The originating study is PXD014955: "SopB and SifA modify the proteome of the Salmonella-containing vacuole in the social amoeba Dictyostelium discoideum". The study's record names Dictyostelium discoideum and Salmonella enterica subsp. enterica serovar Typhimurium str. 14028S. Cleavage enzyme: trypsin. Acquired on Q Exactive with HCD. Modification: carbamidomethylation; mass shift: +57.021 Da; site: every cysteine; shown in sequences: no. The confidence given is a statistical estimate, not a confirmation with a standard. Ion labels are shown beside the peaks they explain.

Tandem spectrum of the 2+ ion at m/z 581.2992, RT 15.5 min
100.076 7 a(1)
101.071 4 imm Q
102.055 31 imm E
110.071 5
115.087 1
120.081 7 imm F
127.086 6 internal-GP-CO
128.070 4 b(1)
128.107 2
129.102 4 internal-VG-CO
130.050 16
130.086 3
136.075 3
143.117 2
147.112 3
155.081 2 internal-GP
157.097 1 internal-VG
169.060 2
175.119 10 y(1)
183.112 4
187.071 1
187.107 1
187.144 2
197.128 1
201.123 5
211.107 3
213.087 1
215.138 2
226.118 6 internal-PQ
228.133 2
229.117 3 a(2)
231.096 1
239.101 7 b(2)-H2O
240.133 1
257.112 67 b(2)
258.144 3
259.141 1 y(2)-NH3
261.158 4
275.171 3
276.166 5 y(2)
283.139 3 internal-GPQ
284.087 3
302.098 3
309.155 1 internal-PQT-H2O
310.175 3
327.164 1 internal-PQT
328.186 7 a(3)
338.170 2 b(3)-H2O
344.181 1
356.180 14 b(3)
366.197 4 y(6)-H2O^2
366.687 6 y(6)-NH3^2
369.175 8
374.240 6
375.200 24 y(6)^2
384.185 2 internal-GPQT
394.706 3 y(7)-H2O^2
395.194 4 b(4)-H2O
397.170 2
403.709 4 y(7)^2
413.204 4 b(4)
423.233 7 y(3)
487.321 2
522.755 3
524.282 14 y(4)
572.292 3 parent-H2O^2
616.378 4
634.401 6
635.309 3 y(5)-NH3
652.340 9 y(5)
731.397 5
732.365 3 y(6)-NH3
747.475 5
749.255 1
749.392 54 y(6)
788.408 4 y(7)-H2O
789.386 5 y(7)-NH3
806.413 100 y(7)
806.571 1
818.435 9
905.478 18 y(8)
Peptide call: [Formyl]-VEVGPQTFTR - probable, 85%
PTMs: formylation on the N-terminus | Chemical formula: C51H80N14O17 | Mass error: +1.1 ppm | Cleavages seen: 9 of 9 | Neutral mass: 1160.584 Da | Residues the ladder does not order: none